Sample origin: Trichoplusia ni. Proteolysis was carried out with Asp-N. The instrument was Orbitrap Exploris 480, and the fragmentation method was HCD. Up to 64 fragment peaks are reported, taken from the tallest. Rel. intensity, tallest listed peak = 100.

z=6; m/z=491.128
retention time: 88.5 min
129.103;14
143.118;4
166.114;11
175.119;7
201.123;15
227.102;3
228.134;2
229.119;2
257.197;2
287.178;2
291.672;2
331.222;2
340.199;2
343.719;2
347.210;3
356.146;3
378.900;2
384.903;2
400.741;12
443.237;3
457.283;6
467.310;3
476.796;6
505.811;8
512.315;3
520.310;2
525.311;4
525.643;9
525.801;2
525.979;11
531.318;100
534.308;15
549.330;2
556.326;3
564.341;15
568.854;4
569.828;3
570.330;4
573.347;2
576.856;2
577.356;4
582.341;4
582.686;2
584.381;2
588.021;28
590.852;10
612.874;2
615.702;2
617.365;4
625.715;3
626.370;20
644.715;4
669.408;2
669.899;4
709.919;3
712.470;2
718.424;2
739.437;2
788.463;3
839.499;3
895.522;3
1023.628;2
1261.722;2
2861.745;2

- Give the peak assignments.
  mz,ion
175.119,y1+ +R
331.222,y2+ +R
166.114,y2++
573.347,y4+ +LE
287.178,y4++
343.719,y5++ +I
400.741,y6++ +N
457.283,y7++ +L
505.811,y8++ +P
549.330,y9++ +S
669.899,y11++ +LQ
531.318,y13+++ +PR
564.341,y14+++ +V
588.021,y15+++ +A
625.715,y16+++ +I
229.119,b2+ +DI
584.381,b5+ +KKV
712.470,b6+ +K
534.308,b9++ +PEE
590.852,b10++ +I
626.370,b11++ +A
615.702,b16+++
644.715,b17+++ +S
443.237,y3-NH3+
556.326,y4-NH3+
669.408,y5-NH3+
739.437,y12-NH3++
525.801,b9-NH3++
582.341,b10-NH3++
617.365,b11-H2O++
201.123,a2+
227.102,internal PE
228.134,internal LN
257.197,internal KK
356.146,internal PEE

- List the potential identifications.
  DIKKVKPEEIAVPRLQSPLNILERR (prob. 99%)

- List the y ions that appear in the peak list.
  y1, y2, y4, y5, y6, y7, y8, y9, y11, y13, y14, y15 and y16.

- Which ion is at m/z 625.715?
  Ion y16+++ is the peak at m/z 625.715: the last 16 residues (IAVPRLQSPLNILERR), charge 3+.

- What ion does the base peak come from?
  The m/z 531.318 peak is y13+++, meaning the last 13 residues (PRLQSPLNILERR), charge 3+.